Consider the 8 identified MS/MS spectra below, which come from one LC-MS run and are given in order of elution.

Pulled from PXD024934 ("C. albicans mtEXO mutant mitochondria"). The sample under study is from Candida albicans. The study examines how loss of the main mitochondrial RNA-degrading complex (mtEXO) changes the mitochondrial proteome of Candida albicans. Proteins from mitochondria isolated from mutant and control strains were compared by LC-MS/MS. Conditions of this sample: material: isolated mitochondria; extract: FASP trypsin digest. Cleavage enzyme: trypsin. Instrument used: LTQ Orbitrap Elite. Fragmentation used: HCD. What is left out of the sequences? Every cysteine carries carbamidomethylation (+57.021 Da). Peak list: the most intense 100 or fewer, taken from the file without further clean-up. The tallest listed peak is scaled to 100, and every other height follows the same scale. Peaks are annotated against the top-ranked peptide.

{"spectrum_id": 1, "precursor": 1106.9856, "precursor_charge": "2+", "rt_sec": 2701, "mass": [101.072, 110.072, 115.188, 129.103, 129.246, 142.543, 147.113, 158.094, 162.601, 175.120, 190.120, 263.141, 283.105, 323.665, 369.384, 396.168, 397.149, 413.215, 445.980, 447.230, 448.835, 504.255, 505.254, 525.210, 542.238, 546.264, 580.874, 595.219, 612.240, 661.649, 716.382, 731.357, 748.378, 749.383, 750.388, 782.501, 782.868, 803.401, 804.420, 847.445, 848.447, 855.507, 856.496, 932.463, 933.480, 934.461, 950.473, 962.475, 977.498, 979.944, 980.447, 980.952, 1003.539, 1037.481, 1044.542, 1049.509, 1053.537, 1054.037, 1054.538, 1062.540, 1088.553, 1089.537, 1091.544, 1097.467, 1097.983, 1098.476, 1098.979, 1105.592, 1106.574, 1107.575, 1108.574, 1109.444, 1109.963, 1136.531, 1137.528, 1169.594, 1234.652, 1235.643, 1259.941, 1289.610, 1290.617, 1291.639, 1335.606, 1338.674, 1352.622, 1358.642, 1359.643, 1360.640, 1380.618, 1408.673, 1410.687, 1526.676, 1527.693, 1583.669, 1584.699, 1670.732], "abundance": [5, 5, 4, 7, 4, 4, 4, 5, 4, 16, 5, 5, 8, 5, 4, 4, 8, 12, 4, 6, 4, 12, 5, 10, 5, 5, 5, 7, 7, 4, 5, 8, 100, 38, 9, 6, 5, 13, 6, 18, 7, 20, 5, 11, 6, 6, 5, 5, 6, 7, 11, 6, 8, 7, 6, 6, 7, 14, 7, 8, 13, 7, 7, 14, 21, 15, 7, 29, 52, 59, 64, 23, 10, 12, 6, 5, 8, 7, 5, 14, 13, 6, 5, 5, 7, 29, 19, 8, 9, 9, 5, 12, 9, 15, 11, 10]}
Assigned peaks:
y1 +R 175.120
y4 +GSQ 447.230
y5 +G 504.255
y7 +PF 748.378
y8 +V 847.445
y9 +D 962.475
y10 +S 1049.509
y11 +S 1136.531
y13 +SE 1352.622
y15 +SS 1526.676
y17 +SG 1670.732
b6 542.238
y7-NH3 731.357
b4-NH3 283.105
b5-H2O 396.168
b5-NH3 397.149
b6-NH3 525.210
b7-NH3 612.240
a1 101.072
a2 158.094
parent-H2O++ 1097.467
parent-NH3++ 1097.983
y5 M+1 505.254
y7 M+1 749.383
y7 M+2 750.388
y8 M+1 848.447
parent-NH3++ M+1 1098.476
parent-NH3++ M+2 1098.979
y11 M+1 1137.528
Possible identities:
* QGGGNQSGSSSESSDVPFGGSQR isolated at M+1 - 0.99
Modifications: none
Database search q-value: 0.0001

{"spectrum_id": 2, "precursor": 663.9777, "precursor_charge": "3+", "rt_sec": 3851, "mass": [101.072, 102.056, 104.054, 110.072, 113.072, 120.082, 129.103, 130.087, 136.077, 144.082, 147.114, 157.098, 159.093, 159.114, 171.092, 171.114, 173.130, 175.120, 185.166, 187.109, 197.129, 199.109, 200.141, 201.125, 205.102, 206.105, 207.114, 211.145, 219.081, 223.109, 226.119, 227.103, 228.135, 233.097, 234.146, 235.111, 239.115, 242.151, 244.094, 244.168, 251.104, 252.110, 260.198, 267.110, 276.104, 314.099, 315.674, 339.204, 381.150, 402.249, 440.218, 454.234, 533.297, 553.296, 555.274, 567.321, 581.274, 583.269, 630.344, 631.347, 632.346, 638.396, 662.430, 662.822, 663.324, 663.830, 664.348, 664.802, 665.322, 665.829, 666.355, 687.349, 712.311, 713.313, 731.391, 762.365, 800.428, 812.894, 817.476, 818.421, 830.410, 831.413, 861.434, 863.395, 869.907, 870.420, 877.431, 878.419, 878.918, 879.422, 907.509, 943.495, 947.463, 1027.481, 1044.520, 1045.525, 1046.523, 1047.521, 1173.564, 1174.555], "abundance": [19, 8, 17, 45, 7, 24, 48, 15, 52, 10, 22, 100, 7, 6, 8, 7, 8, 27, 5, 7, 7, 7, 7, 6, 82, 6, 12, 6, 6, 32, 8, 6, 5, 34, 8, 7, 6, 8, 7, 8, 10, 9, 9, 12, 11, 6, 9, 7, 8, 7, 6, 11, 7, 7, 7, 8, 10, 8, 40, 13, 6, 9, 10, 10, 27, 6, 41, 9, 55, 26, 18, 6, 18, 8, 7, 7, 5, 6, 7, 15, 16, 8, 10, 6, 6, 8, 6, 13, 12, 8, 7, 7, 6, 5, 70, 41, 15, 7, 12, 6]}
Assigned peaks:
y1 +R 175.120
y3 +QV 402.249
y4 +M 533.297
y5 +P 630.344
y5++ 315.674
y6 +T 731.391
y7 +S 818.421
y8 +E 947.463
y9 +P 1044.520
y10 +E 1173.564
y14++ 812.894
y15++ +M 878.419
b2 +TM 233.097
y9-NH3 1027.481
y15-NH3++ 869.907
a2 205.102
Imm-Q 101.072
Imm-E 102.056
Imm-M 104.054
Imm-H 110.072
a2 M+1 206.105
y5 M+1 631.347
y5 M+2 632.346
y15++ M+1 878.918
y15++ M+2 879.422
y9 M+1 1045.525
y9 M+2 1046.523
y9 M+3 1047.521
Possible identities:
* TMMSLNHEPESTPMQVR isolated at M+2 - 0.99
Modifications: none
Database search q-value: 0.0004

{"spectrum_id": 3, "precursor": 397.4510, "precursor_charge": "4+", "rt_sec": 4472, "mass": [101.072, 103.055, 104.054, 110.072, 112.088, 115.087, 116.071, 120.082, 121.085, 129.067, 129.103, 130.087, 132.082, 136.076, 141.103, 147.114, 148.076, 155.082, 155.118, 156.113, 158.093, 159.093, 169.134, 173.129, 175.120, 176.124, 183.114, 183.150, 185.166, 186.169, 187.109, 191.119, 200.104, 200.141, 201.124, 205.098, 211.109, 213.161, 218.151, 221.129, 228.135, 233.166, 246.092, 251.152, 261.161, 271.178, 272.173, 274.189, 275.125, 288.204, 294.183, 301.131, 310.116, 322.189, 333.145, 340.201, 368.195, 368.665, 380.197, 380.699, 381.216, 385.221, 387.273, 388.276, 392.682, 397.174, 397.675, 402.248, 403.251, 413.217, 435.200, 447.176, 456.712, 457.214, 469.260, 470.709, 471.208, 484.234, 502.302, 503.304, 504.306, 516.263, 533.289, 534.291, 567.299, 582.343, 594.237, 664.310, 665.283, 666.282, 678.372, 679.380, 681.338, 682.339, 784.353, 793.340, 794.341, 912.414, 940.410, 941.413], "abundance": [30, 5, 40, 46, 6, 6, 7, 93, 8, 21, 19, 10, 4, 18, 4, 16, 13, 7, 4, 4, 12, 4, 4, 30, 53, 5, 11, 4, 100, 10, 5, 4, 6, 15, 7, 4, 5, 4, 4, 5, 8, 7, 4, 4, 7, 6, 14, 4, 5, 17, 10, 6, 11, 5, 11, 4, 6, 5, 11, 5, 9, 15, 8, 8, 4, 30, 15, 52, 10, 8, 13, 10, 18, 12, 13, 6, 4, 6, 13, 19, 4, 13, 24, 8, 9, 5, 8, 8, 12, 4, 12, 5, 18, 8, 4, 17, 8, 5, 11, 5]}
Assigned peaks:
y1 +R 175.120
y2 +L 288.204
y3 +N 402.248
y4 +M 533.289
b2 +GA 129.067
b3 +A 200.104
b5 +FH 484.234
b8 +HGD 793.340
b9 +F 940.410
b9++ 470.709
y1-NH3 158.093
y2-NH3 271.178
y3-NH3 385.221
y4-NH3 516.263
a2 101.072
a9 912.414
int NL-CO 200.141
int NL 228.135
int FL-CO 233.166
int MN 246.092
int FL 261.161
int HH 275.125
int HGD 310.116
int HHGD 447.176
Imm-M 104.054
Imm-H 110.072
Imm-R-NH3 112.088
Imm-F 120.082
Imm-F M+1 121.085
y1 M+1 176.124
y3 M+1 403.251
b9++ M+1 471.208
y4 M+1 534.291
b8 M+1 794.341
b9 M+1 941.413
Possible identities:
* GAAFHHGDFLMNLR isolated at M+1 - 0.99
Modifications: none
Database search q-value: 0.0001

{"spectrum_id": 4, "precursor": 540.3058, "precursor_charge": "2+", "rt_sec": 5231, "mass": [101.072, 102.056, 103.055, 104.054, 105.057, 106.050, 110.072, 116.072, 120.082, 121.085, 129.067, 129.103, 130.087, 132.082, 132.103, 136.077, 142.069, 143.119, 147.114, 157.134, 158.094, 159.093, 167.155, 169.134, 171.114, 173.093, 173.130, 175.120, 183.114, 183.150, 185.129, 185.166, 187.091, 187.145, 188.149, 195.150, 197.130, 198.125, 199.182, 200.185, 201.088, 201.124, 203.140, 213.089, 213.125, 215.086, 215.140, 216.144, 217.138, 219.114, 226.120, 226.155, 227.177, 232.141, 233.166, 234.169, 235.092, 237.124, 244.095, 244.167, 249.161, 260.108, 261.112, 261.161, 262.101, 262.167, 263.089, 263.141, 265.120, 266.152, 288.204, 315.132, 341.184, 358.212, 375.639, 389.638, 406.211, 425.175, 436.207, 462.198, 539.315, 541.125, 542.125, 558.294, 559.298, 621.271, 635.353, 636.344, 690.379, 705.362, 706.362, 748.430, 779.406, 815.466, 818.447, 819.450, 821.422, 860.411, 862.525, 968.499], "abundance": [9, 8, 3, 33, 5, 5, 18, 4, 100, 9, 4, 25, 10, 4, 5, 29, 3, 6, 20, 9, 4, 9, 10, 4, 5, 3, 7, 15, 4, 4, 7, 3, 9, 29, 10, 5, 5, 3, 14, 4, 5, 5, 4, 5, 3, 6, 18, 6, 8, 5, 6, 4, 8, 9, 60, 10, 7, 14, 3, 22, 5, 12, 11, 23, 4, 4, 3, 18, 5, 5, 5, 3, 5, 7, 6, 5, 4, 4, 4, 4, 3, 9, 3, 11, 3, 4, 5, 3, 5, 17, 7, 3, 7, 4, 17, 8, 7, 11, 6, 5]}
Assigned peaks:
y1 +K 147.114
y2 +P 244.167
y3 +N 358.212
y5 +AE 558.294
y6 +F 705.362
y7 +I 818.447
b2 +FI 261.161
y1-H2O 129.103
y1-NH3 130.087
y2-H2O 226.155
y3-NH3 341.184
a2 233.166
int AEN 315.132
int FAEN 462.198
Imm-E 102.056
Imm-F 120.082
Imm-F M+1 121.085
a2 M+1 234.169
b2 M+1 262.167
y5 M+1 559.298
y6 M+1 706.362
y7 M+1 819.450
Possible identities:
* FIIFAENPK isolated at M+1 - 0.99
Modifications: none
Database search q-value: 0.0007

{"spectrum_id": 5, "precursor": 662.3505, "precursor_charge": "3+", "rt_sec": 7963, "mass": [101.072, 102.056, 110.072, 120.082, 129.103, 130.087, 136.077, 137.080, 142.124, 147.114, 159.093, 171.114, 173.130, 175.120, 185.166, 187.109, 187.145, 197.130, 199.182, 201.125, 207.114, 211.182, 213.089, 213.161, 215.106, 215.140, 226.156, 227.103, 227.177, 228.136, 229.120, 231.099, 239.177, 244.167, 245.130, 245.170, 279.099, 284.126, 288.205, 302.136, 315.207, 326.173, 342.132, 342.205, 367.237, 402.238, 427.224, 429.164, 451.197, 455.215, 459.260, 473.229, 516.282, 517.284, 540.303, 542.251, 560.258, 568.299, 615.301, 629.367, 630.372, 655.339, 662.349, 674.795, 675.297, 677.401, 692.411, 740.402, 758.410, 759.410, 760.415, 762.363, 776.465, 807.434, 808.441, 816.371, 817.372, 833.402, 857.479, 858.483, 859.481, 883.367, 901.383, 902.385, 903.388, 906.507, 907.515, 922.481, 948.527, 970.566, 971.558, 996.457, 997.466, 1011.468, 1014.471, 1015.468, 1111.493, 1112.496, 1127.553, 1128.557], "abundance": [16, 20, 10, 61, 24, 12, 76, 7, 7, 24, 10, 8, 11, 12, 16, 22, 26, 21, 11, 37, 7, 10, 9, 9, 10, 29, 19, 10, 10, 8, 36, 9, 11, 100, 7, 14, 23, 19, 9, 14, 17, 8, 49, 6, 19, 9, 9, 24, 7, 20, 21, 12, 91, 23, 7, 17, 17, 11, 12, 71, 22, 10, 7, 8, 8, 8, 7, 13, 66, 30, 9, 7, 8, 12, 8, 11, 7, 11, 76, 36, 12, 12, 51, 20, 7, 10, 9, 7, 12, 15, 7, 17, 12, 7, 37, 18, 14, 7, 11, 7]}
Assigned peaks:
y1 +K 147.114
y2 +P 244.167
y3 +A 315.207
y4 +S 402.238
y5 +G 459.260
y6 +G 516.282
y7 +I 629.367
y8 +E 758.410
y9 +V 857.479
y10 +I 970.566
b2 +IT 215.140
b4 +EE 473.229
b5 +S 560.258
b8 +PED 901.383
b9 +L 1014.471
b10 +I 1127.553
y1-H2O 129.103
y1-NH3 130.087
y2-H2O 226.156
y8-H2O 740.402
b2-H2O 197.130
b3-H2O 326.173
b4-H2O 455.215
b5-H2O 542.251
b8-H2O 883.367
b9-H2O 996.457
a2 187.145
int IG 171.114
int IV-CO 185.166
int LI-CO 199.182
int DL-CO 201.125
int TE-H2O 213.089
int IV 213.161
int PE 227.103
int LI 227.177
int IGG 228.136
int DL 229.120
int TE 231.099
int PED 342.132
int DLI 342.205
int SPED 429.164
int PEDLI 568.299
Imm-E 102.056
y2 M+1 245.170
y6 M+1 517.284
y7 M+1 630.372
y8 M+1 759.410
y8 M+2 760.415
y9 M+1 858.483
y9 M+2 859.481
b8 M+1 902.385
b8 M+2 903.388
b9-H2O M+1 997.466
b9 M+1 1015.468
b10 M+1 1128.557
Possible identities:
* ITEESPEDLIVEIGGSAPK isolated at M+1 - 0.99
Modifications: none
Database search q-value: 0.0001

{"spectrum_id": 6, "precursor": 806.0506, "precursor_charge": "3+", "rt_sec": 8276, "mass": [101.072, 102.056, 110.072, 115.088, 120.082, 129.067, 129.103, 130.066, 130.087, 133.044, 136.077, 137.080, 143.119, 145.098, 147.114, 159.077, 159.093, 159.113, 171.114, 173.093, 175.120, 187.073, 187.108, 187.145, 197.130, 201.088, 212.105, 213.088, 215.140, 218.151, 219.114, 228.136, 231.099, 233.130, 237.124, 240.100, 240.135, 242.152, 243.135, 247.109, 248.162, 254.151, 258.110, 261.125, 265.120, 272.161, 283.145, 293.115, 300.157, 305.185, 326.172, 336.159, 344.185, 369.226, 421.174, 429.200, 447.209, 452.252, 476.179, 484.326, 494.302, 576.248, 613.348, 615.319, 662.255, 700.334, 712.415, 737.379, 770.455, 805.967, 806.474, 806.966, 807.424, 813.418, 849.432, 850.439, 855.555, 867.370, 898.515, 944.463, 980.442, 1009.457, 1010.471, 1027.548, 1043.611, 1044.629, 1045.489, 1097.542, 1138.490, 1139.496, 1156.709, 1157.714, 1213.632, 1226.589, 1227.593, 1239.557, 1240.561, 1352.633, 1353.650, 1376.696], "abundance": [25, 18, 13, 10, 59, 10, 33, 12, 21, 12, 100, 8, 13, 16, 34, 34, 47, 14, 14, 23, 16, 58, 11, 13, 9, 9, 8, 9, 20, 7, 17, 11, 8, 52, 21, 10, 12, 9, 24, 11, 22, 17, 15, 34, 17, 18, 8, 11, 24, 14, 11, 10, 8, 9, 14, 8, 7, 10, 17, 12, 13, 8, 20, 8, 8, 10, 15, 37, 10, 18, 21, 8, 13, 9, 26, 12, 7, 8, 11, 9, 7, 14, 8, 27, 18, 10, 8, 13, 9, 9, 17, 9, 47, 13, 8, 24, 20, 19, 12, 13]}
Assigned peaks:
y1 +K 147.114
y2 +A 218.151
y3 +S 305.185
y4 +F 452.252
y5 +Y 615.319
y7 +PH 849.432
y8 +C 1009.457
y9 +E 1138.490
y10 +T 1239.557
y11 +L 1352.633
b2 +DA 187.073
b3 +L 300.157
b4 +E 429.200
y1-H2O 129.103
y1-NH3 130.087
b9-H2O 1045.489
a2 159.077
a3 272.161
int LET-H2O 326.172
int LET 344.185
int YEQ 421.174
Imm-Q 101.072
Imm-E 102.056
Imm-H 110.072
Imm-F 120.082
Imm-C(cam) 133.044
Imm-Y 136.077
Imm-Y M+1 137.080
y7 M+1 850.439
y9 M+1 1139.496
y10 M+1 1240.561
Possible identities:
* DALETYEQLLTECPHYFSAK isolated at M+1 - 0.99
Modifications: only the fixed ones
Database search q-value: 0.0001

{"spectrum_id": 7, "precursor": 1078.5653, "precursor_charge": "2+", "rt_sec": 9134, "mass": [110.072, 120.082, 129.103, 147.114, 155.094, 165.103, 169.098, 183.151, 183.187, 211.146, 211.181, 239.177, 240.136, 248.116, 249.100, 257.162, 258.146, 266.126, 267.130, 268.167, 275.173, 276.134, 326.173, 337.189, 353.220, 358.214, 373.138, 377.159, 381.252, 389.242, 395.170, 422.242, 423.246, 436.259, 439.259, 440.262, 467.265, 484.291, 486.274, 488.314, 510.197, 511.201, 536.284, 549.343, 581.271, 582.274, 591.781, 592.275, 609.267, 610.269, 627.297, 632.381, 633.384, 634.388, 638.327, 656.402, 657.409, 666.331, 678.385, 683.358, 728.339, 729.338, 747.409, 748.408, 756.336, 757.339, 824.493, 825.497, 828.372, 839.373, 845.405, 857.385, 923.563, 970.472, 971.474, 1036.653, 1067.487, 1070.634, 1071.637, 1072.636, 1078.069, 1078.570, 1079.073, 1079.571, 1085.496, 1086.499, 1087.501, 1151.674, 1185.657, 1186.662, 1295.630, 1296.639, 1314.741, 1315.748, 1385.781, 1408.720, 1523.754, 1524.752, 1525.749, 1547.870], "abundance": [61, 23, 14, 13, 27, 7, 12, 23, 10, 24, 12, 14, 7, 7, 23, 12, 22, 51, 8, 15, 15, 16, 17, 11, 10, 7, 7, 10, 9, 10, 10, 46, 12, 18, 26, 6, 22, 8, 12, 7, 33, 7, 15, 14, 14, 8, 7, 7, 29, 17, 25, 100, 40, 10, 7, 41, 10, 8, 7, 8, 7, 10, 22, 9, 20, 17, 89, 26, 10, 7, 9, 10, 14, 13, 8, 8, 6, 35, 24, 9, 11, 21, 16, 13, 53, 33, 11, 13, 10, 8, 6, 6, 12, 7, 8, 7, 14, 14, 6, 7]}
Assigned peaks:
y1 +K 147.114
y2 +Q 275.173
y3 +F 422.242
y5 +PI 632.381
y6 +D 747.409
y9 +PLI 1070.634
y10 +D 1185.657
b2 +HQ 266.126
b3 +E 395.170
b4 +D 510.197
b5 +V 609.267
b6 +F 756.336
b7 +T 857.385
b8 +L 970.472
b9 +D 1085.496
b10++ +P 591.781
b11 +L 1295.630
b12 +I 1408.720
b13 +D 1523.754
y1-H2O 129.103
y2-H2O 257.162
y2-NH3 258.146
b2-H2O 248.116
b2-NH3 249.100
b3-H2O 377.159
b7-H2O 839.373
b9-H2O 1067.487
a5 581.271
a6 728.339
parent++ 1078.069
int PL-CO 183.151
int PL 211.146
int FQ 276.134
int LDP 326.173
int PIF 358.214
int QED 373.138
int LDPL 439.259
int PIFQ 486.274
Imm-H 110.072
Imm-F 120.082
b2 M+1 267.130
y3 M+1 423.246
int LDPL M+1 440.262
b4 M+1 511.201
a5 M+1 582.274
b5 M+1 610.269
y5 M+1 633.384
y5 M+2 634.388
a6 M+1 729.338
y6 M+1 748.408
b6 M+1 757.339
b8 M+1 971.474
y9 M+1 1071.637
y9 M+2 1072.636
parent++ M+1 1078.570
parent++ M+2 1079.073
parent++ M+3 1079.571
b9 M+1 1086.499
b9 M+2 1087.501
y10 M+1 1186.662
b11 M+1 1296.639
b13 M+1 1524.752
b13 M+2 1525.749
Possible identities:
* HQEDVFTLDPLIDPIFQK isolated at M+1 - 0.99
Modifications: none
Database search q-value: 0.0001

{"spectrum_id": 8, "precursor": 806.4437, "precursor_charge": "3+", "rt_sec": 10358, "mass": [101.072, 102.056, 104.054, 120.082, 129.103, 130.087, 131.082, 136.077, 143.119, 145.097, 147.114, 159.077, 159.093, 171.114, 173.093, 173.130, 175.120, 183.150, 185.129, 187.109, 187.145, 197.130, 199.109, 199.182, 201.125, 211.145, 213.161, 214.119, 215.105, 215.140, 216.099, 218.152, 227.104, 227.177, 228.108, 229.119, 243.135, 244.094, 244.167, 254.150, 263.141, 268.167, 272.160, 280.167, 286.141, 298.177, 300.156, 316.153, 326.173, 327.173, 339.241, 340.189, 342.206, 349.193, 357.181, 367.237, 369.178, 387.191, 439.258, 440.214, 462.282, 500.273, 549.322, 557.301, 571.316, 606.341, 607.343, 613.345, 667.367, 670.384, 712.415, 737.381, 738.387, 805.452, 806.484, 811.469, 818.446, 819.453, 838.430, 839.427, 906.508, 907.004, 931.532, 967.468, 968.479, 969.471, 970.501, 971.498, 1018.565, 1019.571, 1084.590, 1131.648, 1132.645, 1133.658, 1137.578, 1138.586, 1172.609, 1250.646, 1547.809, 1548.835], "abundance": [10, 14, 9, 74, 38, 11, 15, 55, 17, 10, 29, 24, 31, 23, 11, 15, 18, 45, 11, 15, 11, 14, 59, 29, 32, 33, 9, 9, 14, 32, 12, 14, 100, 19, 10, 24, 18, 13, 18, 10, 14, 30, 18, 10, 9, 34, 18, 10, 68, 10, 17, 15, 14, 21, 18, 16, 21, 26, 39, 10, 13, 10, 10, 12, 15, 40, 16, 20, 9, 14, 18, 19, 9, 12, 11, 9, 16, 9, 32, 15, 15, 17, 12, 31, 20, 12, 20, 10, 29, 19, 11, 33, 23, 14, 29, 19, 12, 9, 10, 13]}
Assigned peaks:
y1 +K 147.114
y2 +A 218.152
y3 +M 349.193
y4 +I 462.282
y7 +DQI 818.446
y8 +I 931.532
y9 +S 1018.565
y10 +L 1131.648
b2 +SA 159.077
b3 +I 272.160
b4 +D 387.191
b5 +L 500.273
b6 +A 571.316
b7 +V 670.384
y1-H2O 129.103
y1-NH3 130.087
y2-NH3 201.125
b3-H2O 254.150
b4-H2O 369.178
b9-H2O 838.430
a2 131.082
a3 244.167
int AVD 286.141
int AID 300.156
int SID 316.153
int IDL 342.206
int IDQ 357.181
Imm-Q 101.072
Imm-M 104.054
y7 M+1 819.453
b9-H2O M+1 839.427
y9 M+1 1019.571
y10 M+1 1132.645
y10 M+2 1133.658
Possible identities:
* SAIDLAVDATNTILSIDQIIMAK isolated at M+1 - 0.98
Modifications: none
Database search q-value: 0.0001